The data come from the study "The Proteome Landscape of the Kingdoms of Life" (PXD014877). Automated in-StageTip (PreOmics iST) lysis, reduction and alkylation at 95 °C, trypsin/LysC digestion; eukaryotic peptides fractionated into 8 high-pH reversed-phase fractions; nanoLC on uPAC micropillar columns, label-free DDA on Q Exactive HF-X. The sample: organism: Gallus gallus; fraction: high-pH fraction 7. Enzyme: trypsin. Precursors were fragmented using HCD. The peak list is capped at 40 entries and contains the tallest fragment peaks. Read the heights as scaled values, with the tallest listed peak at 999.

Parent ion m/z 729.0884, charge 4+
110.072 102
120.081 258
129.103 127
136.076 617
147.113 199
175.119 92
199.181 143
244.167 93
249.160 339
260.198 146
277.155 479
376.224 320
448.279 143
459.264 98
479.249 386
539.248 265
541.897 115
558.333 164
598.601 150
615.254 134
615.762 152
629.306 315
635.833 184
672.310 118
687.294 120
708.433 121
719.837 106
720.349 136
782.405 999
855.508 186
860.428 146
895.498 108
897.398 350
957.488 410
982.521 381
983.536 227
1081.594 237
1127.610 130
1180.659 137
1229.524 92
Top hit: HC[+57.0215]C[+57.0215]SIAQLHEHYSLGYPDLDELQK [90%]
Calculated monoisotopic mass: 2912.3222 Da; Share of listed intensity explained: 30%; Backbone bonds with an ion: 6 of 23; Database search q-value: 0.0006; From protein: AH receptor-interacting protein (AIP, Q7T048); Protein positions: 117-140; Taxon: Gallus gallus; Observed mass: 2912.324 Da
Assigned peaks:
147.113 y1
860.428 y7
957.488 y8
479.249 y8(2+)
687.294 b11(2+)
541.897 b13(3+)
897.398 b15(2+)
598.601 b15(3+)
129.103 y1-18
110.072 imm(H)
136.076 imm(Y)